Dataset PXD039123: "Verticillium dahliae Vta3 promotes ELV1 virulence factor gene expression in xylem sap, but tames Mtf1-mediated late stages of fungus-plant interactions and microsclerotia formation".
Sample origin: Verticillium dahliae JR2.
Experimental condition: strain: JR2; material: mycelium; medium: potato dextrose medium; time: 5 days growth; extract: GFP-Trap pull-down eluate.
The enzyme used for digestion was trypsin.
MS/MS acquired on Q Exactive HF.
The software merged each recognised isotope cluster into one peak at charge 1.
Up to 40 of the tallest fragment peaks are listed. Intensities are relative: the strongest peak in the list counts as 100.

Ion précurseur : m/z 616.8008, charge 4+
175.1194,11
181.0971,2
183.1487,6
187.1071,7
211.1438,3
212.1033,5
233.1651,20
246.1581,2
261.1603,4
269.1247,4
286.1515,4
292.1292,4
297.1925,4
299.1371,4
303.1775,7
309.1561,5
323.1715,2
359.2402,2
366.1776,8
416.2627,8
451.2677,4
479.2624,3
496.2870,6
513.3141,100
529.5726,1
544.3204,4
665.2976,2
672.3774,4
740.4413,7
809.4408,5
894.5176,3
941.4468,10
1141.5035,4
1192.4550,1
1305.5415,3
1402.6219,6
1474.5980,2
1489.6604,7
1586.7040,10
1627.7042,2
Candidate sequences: {"SVQEEDDDHHLPAPGPGGIPIQR": "near certain, 99%"}
Mods: none | Formula: C105H162N32O37 | Precursor mass error: -1.5 ppm | Matched intensity: 66% | Cleavages seen: 11 of 22 | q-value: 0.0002 | Neutral mass: 2463.174 Da
Ion assignments: y1 = 175.1194 | y2 = 303.1775 | y3 = 416.2627 | y4 = 513.3141 | y7 = 740.4413 | y9 = 894.5176 | y10(2+) = 496.2870 | b2 = 187.1071 | b10 = 1192.4550 | b11 = 1305.5415 | b15 = 1627.7042 | y2-NH3 = 286.1515 | int LP-CO = 183.1487 | int LP = 211.1438 | int GPG = 212.1033 | int GPGG = 269.1247 | int PGPG = 309.1561 | int PAPG = 323.1715 | int PGPGG = 366.1776 | int PGPGGI = 479.2624